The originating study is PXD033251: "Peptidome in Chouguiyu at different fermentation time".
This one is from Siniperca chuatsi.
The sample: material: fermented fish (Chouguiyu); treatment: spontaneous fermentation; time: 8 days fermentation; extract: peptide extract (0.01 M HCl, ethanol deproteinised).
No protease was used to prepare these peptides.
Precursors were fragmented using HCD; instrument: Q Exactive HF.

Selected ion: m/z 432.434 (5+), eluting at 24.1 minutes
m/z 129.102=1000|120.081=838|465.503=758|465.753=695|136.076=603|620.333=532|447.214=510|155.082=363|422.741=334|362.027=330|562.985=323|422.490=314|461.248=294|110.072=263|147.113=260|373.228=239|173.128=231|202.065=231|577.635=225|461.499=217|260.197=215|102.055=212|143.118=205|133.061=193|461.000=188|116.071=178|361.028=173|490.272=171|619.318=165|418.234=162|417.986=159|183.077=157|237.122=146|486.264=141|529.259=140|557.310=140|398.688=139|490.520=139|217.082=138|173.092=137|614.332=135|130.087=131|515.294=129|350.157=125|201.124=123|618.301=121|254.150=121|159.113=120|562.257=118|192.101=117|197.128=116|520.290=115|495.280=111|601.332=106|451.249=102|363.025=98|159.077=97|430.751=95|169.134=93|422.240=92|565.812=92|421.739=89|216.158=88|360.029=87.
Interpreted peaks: y1 at 147.113, y3++ at 216.158, y7++ at 430.751, y13+++ at 562.985, y14+++ at 601.332, y15+++ at 620.333, y1-H2O at 129.102, y1-NH3 at 130.087, y7-NH3++ at 422.240, y8-H2O++ at 486.264, b2-H2O at 183.077, b7-H2O++ at 398.688, a1 at 102.055, a2 at 173.092
Peptide call: EAVGDWRKNIEDKADRKK (90%)
Elemental formula: C92H152N30O30
Calculated mass: 2157.1291 Da
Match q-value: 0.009